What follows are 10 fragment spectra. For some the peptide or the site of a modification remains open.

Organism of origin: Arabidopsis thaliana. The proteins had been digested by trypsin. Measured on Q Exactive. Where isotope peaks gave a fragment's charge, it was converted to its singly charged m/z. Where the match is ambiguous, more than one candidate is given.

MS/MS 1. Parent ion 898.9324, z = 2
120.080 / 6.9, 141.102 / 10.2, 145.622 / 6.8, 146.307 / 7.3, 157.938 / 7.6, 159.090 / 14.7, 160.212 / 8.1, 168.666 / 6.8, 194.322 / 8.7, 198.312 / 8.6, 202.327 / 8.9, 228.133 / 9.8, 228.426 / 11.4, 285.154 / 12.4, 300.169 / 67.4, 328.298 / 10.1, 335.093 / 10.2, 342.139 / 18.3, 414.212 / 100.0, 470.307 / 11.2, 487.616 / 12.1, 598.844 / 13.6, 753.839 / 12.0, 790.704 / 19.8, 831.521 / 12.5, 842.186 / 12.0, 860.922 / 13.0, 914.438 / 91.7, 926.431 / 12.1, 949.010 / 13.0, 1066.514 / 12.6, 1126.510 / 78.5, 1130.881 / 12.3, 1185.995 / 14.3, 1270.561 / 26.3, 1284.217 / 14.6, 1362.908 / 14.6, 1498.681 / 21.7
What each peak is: 342.139 y3, 914.438 y8, 1126.510 y10, 1270.561 y12, 300.169 b2, 414.212 b3, 228.133 int. NL, 285.154 int. NLG, 120.080 imm. F, 159.090 imm. W
Assignment: IWNLGSPDPNFTLDAH
Reliability: 90%
Calculated mass: 1795.8529 Da
Matched intensity: 57%
Bonds covered: 6 of 15
Specificity: one end was not made by the enzyme

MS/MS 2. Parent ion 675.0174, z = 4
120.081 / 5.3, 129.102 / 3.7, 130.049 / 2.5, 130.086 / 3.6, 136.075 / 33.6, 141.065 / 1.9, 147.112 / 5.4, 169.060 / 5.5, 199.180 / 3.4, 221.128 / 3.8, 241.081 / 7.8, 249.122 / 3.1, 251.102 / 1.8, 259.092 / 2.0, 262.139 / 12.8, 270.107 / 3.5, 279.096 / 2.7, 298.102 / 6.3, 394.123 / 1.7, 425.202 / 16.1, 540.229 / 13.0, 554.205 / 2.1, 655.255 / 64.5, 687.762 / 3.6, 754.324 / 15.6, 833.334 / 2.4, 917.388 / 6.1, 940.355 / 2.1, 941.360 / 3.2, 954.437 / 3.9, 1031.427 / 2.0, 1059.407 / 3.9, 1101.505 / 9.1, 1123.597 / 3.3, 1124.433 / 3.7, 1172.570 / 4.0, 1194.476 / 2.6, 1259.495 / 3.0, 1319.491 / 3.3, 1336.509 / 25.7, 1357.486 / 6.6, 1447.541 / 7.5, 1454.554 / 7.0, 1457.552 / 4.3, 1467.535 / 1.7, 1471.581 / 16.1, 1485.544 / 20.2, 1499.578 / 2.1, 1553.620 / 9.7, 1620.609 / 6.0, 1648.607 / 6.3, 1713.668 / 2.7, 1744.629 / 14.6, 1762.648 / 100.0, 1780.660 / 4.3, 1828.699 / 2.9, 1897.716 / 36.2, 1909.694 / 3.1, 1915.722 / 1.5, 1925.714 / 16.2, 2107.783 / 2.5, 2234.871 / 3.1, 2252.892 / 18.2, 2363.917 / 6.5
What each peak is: 147.112 y1, 262.139 y2, 425.202 y3, 540.229 y4, 655.255 y5, 754.324 y6, 917.388 y7, 1031.427 y8, 2252.892 y17, 1780.660 b14, 129.102 y1-H2O, 130.086 y1-NH3, 2234.871 y17-H2O, 2363.917 y18-H2O, 169.060 b2-H2O, 298.102 b3-H2O, 1357.486 b11-H2O, 1485.544 b12-H2O, 1648.607 b13-H2O, 1762.648 b14-H2O, 1925.714 b15-H2O, 241.081 int. EE-H2O, 251.102 int. DY-CO, 259.092 int. EE, 279.096 int. DY, 394.123 int. DDY, 120.081 imm. F, 136.075 imm. Y
Assignment: EGEEPDELYFQQYNYVDDYDK, carrying a calcium ion in place of two protons (+37.947 Da) at an undetermined site
Reliability: 90%

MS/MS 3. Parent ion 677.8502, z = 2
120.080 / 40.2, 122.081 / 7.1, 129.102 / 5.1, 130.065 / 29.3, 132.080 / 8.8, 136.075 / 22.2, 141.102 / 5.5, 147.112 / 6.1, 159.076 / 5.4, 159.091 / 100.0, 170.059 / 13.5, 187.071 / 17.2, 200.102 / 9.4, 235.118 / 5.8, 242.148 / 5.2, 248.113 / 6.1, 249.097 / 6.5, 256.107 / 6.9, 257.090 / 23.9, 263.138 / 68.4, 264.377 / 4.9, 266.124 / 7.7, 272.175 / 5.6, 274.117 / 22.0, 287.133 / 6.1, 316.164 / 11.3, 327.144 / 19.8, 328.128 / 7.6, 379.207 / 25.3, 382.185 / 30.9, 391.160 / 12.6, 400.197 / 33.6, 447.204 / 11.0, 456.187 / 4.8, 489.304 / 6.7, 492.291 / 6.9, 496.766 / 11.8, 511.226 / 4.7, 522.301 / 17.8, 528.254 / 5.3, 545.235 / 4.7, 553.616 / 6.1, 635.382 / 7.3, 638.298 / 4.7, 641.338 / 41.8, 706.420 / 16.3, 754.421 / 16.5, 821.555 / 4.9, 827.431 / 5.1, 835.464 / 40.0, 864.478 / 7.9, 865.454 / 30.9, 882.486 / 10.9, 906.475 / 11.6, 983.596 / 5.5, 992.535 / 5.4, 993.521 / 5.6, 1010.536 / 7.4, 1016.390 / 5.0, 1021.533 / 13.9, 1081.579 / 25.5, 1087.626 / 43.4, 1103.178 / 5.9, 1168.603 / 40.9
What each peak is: 263.138 y2, 400.197 y3, 528.254 y4, 641.338 y5, 754.421 y6, 882.486 y7, 1010.536 y8, 1081.579 y9, 1168.603 y10, 274.117 b2, 827.431 b7, 382.185 y3-H2O, 511.226 y4-NH3, 865.454 y7-NH3, 993.521 y8-NH3, 256.107 b2-H2O, 327.144 b3-H2O, 456.187 b4-NH3, 159.076 int. SA, 200.102 int. AQ, 235.118 int. HP, 242.148 int. QL, 266.124 int. QH, 287.133 int. SAQ, 379.207 int. LQH, 492.291 int. LLQH, 120.080 imm. F, 159.091 imm. W
Assignment: WSAQQLLQHPF
Reliability: 99%
Calculated mass: 1353.6830 Da
Matched intensity: 58%
Bonds covered: 9 of 10
Protein match: Mitogen-activated protein kinase kinase 5 (MKK5, Q8RXG3)
Organism: Arabidopsis thaliana
Specificity: one end was not made by the enzyme

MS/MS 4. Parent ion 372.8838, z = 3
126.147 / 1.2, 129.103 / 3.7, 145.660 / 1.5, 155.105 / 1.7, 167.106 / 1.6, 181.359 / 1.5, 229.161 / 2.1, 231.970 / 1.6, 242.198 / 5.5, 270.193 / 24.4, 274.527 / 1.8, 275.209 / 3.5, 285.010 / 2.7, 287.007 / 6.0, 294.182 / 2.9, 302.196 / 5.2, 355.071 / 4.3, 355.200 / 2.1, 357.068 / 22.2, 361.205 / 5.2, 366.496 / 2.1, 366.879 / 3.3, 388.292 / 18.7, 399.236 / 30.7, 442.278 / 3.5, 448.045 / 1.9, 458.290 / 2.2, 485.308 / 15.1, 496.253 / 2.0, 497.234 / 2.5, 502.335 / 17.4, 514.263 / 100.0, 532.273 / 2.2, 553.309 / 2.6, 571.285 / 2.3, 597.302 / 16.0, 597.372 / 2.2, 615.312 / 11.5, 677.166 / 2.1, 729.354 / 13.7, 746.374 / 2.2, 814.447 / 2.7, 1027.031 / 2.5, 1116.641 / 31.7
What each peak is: 275.209 y2, 388.292 y3, 502.335 y4, 302.196 y5^2, 514.263 b5, 615.312 b6, 729.354 b7, 129.103 y1-H2O, 485.308 y4-NH3, 496.253 b5-H2O, 497.234 b5-NH3, 597.302 b6-H2O, 366.879 p-H2O^3, 1116.641 p
Assignment: KPSSNTNLKK
Reliability: 70%

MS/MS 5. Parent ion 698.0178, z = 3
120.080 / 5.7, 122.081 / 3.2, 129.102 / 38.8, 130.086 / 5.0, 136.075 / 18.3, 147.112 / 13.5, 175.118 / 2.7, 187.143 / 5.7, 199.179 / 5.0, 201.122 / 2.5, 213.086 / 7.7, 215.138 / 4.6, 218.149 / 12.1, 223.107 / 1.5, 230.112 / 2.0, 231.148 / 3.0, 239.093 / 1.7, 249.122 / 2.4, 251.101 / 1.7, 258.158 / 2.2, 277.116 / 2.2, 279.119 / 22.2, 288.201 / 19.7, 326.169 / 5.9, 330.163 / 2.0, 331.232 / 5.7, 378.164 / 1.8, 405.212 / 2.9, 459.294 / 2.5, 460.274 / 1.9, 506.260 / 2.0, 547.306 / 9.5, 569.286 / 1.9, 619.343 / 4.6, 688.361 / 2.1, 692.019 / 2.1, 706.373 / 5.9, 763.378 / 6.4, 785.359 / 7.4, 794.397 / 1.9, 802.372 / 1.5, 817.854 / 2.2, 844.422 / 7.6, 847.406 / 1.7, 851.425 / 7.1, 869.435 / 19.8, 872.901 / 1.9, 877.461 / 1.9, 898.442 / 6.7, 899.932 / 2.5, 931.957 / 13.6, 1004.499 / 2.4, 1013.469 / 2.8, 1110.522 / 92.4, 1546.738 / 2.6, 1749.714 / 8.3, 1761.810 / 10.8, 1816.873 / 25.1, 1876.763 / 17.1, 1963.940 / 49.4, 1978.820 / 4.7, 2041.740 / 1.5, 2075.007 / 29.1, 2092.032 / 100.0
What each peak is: 147.112 y1, 218.149 y2, 331.232 y3, 460.274 y4, 547.306 y5, 785.359 y7, 898.442 y8, 1013.469 y9, 1110.522 y10, 844.422 y15^2, 1816.873 y16, 1963.940 y17, 405.212 b3, 506.260 b4, 619.343 b5, 706.373 b6, 869.435 b7, 1761.810 b15, 129.102 y1-H2O, 130.086 y1-NH3, 201.122 y2-NH3, 899.932 y16-H2O^2, 258.158 b2-H2O, 688.361 b6-H2O, 851.425 b7-H2O, 872.901 b15-NH3^2, 692.019 p-H2O^3, 2092.032 p, 187.143 int. TL-CO, 213.086 int. PD, 215.138 int. TL, 223.107 int. SY-CO, 249.122 int. FE-CO, 251.101 int. SY, 277.116 int. FE, 326.169 int. LPD, 330.163 int. DLT, 378.164 int. FET, 120.080 imm. F, 136.075 imm. Y
Assignment: KFETLSYLPDLTDSELAK + a sodium ion in place of a proton (+21.982 Da) (site open)
Reliability: 90%

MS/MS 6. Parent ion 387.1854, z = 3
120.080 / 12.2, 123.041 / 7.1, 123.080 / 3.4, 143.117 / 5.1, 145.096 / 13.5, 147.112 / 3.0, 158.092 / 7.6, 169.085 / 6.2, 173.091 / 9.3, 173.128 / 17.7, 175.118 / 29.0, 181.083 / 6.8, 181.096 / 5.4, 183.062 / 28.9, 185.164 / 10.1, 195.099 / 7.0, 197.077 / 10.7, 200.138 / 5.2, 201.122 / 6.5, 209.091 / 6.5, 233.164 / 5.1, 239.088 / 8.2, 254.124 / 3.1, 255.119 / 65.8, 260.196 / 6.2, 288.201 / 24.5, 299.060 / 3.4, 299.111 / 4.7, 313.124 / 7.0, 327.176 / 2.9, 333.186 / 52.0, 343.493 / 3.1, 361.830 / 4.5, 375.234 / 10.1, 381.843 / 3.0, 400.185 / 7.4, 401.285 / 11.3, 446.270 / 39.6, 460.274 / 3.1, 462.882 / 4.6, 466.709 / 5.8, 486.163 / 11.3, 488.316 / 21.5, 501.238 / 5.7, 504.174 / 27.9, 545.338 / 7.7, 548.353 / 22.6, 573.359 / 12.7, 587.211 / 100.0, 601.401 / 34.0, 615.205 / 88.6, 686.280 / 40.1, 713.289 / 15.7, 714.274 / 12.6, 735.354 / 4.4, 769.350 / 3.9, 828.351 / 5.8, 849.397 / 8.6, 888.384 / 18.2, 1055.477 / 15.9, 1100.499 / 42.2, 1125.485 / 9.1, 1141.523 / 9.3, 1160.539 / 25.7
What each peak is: 175.118 y1, 333.186 y3, 446.270 y4, 545.338 y5, 769.350 y7, 466.709 y8^2, 615.205 b5, 714.274 b6, 158.092 y1-NH3, 200.138 a2, 587.211 a5, 686.280 a6
Assignment: NLYGEVIGTR + a calcium ion in place of two protons (+37.947 Da) (site open)
Reliability: 90%

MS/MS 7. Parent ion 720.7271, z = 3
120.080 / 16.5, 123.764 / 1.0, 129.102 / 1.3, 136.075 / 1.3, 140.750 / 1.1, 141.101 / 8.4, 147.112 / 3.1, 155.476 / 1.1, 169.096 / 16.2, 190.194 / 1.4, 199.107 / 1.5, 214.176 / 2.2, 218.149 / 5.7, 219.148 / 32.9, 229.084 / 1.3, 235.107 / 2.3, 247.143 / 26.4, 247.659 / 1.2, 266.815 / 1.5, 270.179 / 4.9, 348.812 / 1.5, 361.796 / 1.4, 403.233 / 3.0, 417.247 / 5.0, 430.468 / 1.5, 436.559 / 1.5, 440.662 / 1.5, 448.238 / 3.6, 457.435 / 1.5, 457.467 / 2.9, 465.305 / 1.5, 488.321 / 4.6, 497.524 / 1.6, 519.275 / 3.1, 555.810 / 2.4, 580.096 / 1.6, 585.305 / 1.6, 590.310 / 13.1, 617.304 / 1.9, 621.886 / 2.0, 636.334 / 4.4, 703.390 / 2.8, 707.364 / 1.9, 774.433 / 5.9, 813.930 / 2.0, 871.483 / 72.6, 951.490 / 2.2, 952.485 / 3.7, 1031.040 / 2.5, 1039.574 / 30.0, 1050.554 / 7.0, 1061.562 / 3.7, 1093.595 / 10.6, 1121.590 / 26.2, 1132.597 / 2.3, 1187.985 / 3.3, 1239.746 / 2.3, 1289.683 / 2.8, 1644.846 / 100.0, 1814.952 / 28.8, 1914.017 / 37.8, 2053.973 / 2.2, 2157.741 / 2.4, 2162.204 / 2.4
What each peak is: no assignments
Assignment: no reliable match

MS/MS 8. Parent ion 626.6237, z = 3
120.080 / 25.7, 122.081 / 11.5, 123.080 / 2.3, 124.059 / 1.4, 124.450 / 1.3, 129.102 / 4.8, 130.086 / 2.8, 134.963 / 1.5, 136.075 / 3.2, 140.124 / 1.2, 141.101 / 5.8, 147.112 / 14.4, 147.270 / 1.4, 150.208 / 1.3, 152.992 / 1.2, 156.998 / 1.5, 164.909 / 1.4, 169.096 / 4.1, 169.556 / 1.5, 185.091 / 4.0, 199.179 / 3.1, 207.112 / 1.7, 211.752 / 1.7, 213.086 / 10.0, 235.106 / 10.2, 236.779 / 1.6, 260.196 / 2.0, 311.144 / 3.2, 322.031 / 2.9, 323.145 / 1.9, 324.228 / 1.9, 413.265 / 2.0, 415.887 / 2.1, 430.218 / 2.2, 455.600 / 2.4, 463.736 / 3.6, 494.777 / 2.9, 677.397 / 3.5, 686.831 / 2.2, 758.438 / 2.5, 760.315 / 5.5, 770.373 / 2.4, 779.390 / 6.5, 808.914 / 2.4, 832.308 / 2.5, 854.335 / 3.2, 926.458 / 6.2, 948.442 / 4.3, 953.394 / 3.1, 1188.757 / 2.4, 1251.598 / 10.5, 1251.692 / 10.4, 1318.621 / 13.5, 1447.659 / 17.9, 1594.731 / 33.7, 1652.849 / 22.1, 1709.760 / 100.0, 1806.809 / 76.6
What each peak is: 147.112 y1, 260.196 y2, 779.390 y6, 926.458 y7, 463.736 y7^2, 1318.621 y11, 1447.659 y12, 1594.731 y13, 1709.760 y14, 1806.809 y15, 169.096 b2, 129.102 y1-H2O, 130.086 y1-NH3, 141.101 a2, 185.091 int. PD-CO, 213.086 int. PD, 120.080 imm. F
Assignment: APDFEAEAVFDQEFIK + a sodium ion in place of a proton (+21.982 Da) (site open)
Reliability: 90%

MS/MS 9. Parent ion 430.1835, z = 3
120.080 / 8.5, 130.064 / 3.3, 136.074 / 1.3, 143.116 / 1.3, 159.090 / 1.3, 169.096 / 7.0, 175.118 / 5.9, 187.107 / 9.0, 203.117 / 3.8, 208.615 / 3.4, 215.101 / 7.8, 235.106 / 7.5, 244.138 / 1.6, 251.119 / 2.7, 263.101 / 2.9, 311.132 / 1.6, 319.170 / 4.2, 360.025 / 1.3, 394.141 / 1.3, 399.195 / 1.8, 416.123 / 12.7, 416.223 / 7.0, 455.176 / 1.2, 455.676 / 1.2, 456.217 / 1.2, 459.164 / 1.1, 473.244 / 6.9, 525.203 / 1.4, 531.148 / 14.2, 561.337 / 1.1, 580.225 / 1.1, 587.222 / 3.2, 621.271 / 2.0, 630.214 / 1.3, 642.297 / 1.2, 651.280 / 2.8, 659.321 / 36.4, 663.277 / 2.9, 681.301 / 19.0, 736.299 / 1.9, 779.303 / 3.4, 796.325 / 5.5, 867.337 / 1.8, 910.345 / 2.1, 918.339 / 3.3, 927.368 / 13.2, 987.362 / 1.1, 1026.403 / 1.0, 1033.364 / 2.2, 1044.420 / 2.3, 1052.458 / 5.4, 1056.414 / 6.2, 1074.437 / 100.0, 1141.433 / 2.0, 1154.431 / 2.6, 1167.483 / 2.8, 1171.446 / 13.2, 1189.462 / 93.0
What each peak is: 175.118 y1, 319.170 y3, 416.223 y4, 208.615 y4^2, 473.244 y5, 659.321 y6, 796.325 y7, 927.368 y8, 1074.437 y9, 1189.462 y10, 215.101 b2, 630.214 b5, 244.138 y2-H2O, 399.195 y4-NH3, 456.217 y5-NH3, 642.297 y6-NH3, 779.303 y7-NH3, 910.345 y8-NH3, 455.676 y8-NH3^2, 1171.446 y10-H2O, 187.107 a2, 235.106 int. DF-CO, 263.101 int. DF, 394.141 int. DFM, 416.123 int. FMD[Cation:Na], 531.148 int. DFMD[Cation:Na], 120.080 imm. F, 159.090 imm. W
Assignment: VDFMDWGPGSR + a sodium ion in place of a proton (+21.982 Da) (site open)
Reliability: 90%

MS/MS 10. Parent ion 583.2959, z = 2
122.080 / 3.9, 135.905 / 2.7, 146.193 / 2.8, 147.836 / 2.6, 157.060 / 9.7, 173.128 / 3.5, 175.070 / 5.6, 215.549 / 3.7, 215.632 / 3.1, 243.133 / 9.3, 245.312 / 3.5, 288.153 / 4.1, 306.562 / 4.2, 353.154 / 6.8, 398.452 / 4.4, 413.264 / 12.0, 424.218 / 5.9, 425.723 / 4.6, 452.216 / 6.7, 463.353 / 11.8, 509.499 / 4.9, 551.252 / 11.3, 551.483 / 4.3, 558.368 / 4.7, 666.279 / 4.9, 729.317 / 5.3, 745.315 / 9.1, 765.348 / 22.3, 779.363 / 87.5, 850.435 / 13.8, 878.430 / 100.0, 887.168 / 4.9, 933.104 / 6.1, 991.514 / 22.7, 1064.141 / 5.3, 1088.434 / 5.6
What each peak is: no assignments
Assignment: not identified